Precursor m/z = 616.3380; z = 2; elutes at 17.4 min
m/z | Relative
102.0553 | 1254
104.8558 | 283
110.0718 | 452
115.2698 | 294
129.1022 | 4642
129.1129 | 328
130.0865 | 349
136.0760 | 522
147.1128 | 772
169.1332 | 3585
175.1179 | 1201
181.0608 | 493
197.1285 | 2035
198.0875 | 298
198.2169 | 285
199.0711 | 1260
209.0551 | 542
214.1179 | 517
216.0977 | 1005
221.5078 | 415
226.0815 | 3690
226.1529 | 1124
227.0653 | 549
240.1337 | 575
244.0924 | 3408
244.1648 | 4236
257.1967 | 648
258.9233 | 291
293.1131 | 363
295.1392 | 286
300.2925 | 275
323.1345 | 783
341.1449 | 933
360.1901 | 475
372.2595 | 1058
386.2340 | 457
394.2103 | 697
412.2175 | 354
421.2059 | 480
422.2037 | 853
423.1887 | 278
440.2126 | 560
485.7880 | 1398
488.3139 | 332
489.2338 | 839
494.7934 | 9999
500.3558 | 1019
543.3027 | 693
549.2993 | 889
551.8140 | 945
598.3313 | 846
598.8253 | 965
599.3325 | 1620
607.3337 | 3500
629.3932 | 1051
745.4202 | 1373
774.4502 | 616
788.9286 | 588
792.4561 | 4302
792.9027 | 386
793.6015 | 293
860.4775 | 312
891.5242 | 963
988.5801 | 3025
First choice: ENPVYEKKPK
Reliability: 99%
Modifications: none | Formula: C56H90N14O17 | Theoretical neutral mass: 1230.6608 Da | Matched intensity: 82% | Bonds covered: 9 of 9 | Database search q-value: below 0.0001 | Organism: Homo sapiens | Neutral mass: 1230.661 Da | Order taken from the database: none
Fragment annotation:
a1: 102.06
y1-H2O: 129.10
y1-NH3: 130.09
imm Y: 136.08
y1: 147.11
PV-CO internal: 169.13
PV internal: 197.13
a2: 216.10
b2-H2O: 226.08
y2-H2O: 226.15
b2-NH3: 227.07
b2: 244.09
y2: 244.16
KK internal: 257.20
YE internal: 293.11
b3-H2O: 323.13
b3: 341.14
PVY internal: 360.19
y3: 372.26
a4: 412.22
YEK internal: 421.21
b4-H2O: 422.20
b4-NH3: 423.19
b4: 440.21
y8-H2O++: 485.79
PVYE internal: 489.23
y8++: 494.79
y4: 500.36
y9-NH3++: 543.30
YEKK internal: 549.30
y9++: 551.81
prec-H2O++: 607.33
y5: 629.39
PVYEKK internal: 745.42
y6-H2O: 774.45
y6: 792.46
y7: 891.52
y8: 988.58

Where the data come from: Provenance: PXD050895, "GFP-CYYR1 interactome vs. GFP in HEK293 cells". Organism of origin: Homo sapiens. Sample conditions: strain: HEK293; material: cell lysate; extract: GFP-Trap affinity pull-down. The digesting enzyme was trypsin. The peptide ions were fragmented by HCD; the mass spectrometer was Q Exactive HF-X.